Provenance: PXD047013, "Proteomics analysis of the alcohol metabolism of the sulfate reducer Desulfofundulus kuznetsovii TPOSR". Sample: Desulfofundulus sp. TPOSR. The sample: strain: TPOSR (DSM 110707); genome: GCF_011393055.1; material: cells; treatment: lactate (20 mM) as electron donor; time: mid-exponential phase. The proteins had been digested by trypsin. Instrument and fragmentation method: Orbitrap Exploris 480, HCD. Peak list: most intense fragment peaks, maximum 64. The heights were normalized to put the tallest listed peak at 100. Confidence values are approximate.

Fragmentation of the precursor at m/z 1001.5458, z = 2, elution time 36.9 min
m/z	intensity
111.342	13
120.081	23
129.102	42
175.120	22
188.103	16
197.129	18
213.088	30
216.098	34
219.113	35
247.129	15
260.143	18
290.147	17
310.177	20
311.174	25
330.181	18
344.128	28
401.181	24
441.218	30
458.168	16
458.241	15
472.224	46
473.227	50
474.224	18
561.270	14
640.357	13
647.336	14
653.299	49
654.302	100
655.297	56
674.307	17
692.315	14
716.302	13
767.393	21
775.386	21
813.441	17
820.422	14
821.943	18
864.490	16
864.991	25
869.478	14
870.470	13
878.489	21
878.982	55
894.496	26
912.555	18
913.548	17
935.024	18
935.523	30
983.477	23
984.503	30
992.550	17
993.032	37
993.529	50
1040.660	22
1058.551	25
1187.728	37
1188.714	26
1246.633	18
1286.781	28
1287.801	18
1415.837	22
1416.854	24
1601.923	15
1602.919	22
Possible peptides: not identified
Observed mass: 2001.077 Da